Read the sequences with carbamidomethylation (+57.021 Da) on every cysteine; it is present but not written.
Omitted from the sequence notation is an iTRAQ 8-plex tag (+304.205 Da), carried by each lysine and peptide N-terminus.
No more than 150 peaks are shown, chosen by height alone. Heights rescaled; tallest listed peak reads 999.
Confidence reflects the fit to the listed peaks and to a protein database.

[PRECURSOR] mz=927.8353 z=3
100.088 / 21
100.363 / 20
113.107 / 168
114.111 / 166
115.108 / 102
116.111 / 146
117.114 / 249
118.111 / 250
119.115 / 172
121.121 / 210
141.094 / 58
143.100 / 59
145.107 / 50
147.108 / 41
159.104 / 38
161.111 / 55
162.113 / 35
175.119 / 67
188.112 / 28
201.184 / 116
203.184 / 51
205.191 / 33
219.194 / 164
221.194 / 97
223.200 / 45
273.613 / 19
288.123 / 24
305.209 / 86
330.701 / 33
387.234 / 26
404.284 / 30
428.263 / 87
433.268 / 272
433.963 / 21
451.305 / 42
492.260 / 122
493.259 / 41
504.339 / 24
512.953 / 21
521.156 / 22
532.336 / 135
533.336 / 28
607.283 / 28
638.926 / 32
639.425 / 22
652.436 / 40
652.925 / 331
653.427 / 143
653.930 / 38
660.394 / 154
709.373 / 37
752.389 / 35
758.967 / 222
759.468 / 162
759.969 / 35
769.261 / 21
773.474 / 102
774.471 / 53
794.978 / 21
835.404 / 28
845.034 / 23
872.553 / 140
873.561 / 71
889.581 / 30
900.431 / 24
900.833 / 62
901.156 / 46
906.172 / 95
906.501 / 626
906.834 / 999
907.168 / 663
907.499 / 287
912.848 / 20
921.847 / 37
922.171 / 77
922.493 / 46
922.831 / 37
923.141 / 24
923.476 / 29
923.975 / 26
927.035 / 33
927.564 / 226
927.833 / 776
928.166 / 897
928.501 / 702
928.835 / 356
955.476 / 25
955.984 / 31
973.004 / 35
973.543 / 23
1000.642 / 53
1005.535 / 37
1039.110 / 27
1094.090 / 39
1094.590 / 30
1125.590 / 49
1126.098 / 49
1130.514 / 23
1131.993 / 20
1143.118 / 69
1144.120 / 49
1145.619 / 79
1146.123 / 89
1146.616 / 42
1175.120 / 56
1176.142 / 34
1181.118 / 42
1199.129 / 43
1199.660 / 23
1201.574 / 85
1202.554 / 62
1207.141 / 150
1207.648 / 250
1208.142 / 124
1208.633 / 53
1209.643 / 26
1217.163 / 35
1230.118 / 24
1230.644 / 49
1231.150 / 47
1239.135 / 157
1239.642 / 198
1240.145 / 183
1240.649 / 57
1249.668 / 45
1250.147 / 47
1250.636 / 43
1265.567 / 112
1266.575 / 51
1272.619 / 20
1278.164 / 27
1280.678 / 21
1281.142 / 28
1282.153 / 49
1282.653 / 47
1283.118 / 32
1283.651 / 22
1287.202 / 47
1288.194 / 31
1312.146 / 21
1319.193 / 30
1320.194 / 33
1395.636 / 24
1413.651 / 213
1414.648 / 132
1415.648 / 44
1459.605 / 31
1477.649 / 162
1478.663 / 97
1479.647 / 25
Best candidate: QVQIVKPDATEEEVDAVM(+15.99)R
Confidence in the match: near certain, 99%
Chemical formula: C105[13C]14H201N31[15N]2O40S
Precursor mass error: +0.0 ppm
Share of listed intensity explained: 70%
Cleavages seen: 12 of 18
Residues the ladder does not order: P7-D8, A9-E12, E13-V14, V17-M18
Peak annotations: 175.119 [y1 +R], 492.260 [y4 +AVM(+15.99)], 607.283 [y5 +D], 835.404 [y7 +EV], 1265.567 [y11], 1477.649 [y13 +PD], 955.476 [y14++ +K], 1125.590 [y17++ +QIV], 1175.120 [y18++ +V], 433.268 [b1 +Q], 532.336 [b2 +V], 660.394 [b3 +Q], 773.474 [b4 +I], 872.553 [b5 +V], 652.925 [b6++ +K], 758.967 [b8++ +PD], 1145.619 [b15++], 1181.118 [b16++ +A], 428.263 [y4-CH4SO], 1201.574 [y11-CH4SO], 1413.651 [y13-CH4SO], 1459.605 [y13-H2O], 923.476 [y14-CH4SO++], 1143.118 [y18-CH4SO++], 504.339 [a2], 906.501 [precursor-CH4SO+++], 921.847 [precursor-H2O+++], 922.171 [precursor-NH3+++], 927.833 [precursor+++], 113.107 [reporter ion], 114.111 [reporter ion], 115.108 [reporter ion], 116.111 [reporter ion], 117.114 [reporter ion], 118.111 [reporter ion], 119.115 [reporter ion], 121.121 [reporter ion], 493.259 [y4 isotope], 533.336 [b2 isotope], 653.427 [b6++ isotope], 653.930 [b6++ 2nd isotope], 759.468 [b8++ isotope], 759.969 [b8++ 2nd isotope], 774.471 [b4 isotope], 873.561 [b5 isotope], 906.834 [precursor-CH4SO+++ isotope], 907.168 [precursor-CH4SO+++ 2nd isotope], 907.499 [precursor-CH4SO+++ 3rd isotope], 923.975 [y14-CH4SO++ isotope], 928.166 [precursor+++ isotope], 928.501 [precursor+++ 2nd isotope], 928.835 [precursor+++ 3rd isotope], 955.984 [y14++ isotope], 1126.098 [y17++ isotope], 1146.123 [b15++ isotope], 1146.616 [b15++ 2nd isotope], 1266.575 [y11 isotope], 1414.648 [y13-CH4SO isotope], 1415.648 [y13-CH4SO 2nd isotope], 1478.663 [y13 isotope]

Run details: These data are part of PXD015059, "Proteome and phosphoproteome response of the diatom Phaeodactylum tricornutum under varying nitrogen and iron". The sample originates from Phaeodactylum tricornutum. The digestion used trypsin. The measurements were made on LTQ Orbitrap Velos.